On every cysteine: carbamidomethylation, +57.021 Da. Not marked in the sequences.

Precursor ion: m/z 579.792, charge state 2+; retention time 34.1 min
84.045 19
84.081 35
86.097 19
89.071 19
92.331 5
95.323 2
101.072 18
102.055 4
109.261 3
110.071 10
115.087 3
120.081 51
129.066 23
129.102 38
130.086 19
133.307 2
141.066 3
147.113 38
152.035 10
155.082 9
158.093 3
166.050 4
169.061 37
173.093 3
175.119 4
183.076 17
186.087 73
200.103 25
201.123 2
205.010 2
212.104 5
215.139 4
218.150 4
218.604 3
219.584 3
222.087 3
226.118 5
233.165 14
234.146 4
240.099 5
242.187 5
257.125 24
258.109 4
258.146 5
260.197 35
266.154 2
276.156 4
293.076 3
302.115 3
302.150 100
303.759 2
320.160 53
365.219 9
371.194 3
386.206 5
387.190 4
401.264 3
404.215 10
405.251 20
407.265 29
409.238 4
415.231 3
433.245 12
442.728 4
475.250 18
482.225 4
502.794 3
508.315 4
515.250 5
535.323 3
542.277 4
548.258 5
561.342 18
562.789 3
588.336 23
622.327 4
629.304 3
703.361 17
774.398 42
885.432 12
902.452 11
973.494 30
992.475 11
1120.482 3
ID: GQAQADLAQEK (near certain)
Elemental formula: C47H79N15O19
Intensity explained: 47%
Cleavages seen: 9 of 10
Organism: Mus musculus
Neutral mass: 1157.569 Da
Peaks accounted for:
84.045 imm(E-18)
84.081 imm(K-17)
86.097 imm(L/I)
101.072 imm(Q)
102.055 imm(E)
129.102 y1-18
130.086 y1-17
147.113 y1
158.093 a2
169.061 b2-17
186.087 b2
240.099 b3-17
257.125 b3
258.146 y2-18
276.156 y2
371.194 ADLA internal
386.206 y3-18
387.190 y3-17
404.215 y3
442.728 y8-18^2
475.250 y4
542.277 y10-18^2
588.336 y5
703.361 y6
774.398 y7
885.432 y8-17
902.452 y8
973.494 y9

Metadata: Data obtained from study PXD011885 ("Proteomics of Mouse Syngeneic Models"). The sample material stems from Mus musculus. Recorded for this sample: strain: 4T1; tumor type: breast cancer; extract: membrane-enriched fraction. Digestion: trypsin. Spectra were acquired by HCD fragmentation; the instrument was Q Exactive.